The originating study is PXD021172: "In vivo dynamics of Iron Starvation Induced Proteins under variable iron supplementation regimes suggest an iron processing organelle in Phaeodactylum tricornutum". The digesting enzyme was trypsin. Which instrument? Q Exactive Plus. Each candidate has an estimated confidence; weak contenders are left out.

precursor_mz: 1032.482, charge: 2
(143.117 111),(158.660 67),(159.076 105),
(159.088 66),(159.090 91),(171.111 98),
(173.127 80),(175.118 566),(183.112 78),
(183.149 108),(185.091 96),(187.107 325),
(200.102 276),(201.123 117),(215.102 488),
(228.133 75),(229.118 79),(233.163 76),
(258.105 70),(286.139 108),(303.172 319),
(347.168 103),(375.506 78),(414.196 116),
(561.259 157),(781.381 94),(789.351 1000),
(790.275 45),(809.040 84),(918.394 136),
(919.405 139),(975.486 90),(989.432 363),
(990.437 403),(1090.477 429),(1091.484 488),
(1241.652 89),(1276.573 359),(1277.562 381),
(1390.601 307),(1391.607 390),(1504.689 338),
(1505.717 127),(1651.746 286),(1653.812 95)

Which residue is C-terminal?
It is arginine (R).

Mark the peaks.
175.118 y1 +R, 303.172 y2 +Q, 789.351 y6, 918.394 y7 +E, 989.432 y8 +A, 1090.477 y9 +T, 1390.601 y11 +NW, 215.102 b2 +DV, 286.139 b3 +A, 414.196 b4 +Q, 561.259 b5 +F, 187.107 a2, 143.117 internal VA-CO, 171.111 internal VA, 200.102 internal AQ, 228.133 internal LN, 258.105 internal EQ, 347.168 internal AQF, 159.090 immonium W, 919.405 y7 13C, 990.437 y8 13C, 1091.484 y9 13C, 1391.607 y11 13C

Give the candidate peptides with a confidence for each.
* DVAQFLNWTAEPEMEQR - 0.99

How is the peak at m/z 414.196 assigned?
mz=414.196; ion=b4; description=the first 4 residues (DVAQ), charge 1+

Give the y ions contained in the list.
y1, y2, y6, y7, y8, y9 and y11.

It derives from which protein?
Cytochrome c domain-containing protein (PTTT1_LOCUS52094, A0A8J9SJG0), residues 208 to 224.

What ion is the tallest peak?
Assignment for m/z 789.351: y6, i.e. the last 6 residues (PEMEQR), charge 1+.